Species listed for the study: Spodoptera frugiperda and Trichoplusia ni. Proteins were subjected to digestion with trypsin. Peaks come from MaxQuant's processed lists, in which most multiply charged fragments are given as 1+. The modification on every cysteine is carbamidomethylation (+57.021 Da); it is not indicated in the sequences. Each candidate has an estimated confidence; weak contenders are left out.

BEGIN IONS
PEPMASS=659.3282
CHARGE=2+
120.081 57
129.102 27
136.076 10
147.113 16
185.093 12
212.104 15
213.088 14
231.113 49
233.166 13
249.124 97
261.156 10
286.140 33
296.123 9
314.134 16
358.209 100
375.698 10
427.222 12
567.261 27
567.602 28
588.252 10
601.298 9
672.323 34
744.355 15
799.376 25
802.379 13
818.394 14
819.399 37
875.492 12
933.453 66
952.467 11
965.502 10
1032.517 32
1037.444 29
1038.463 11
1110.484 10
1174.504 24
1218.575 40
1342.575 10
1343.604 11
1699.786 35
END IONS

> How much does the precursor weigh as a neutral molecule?
A neutral mass of 1316.642 Da follows from (m/z − 1.00728) × 2.

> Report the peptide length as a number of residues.
The peptide has 11 residues.

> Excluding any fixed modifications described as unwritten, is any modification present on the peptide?
No, none to report.

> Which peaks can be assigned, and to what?
y1 +K	147.113
y5	672.323
y6 +F	819.399
y7 +N	933.453
y8 +V	1032.517
y10 +GE	1218.575
b3 +VGE	286.140
y6-NH3	802.379
a2	129.102
immonium F	120.081
immonium Y	136.076

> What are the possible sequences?
VGEVNFYNTFK
Confidence: 99%
Could also be: nothing close

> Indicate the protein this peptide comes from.
Small integral membrane protein 4 (LOC113504431, A0A7E5WP25, Trichoplusia ni), residues 44 to 54.

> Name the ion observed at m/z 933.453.
At m/z 933.453 the ion is y7, which denotes the last 7 residues (NFYNTFK), charge 1+.

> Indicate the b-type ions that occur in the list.
b3.

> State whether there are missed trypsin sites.
Zero missed sites.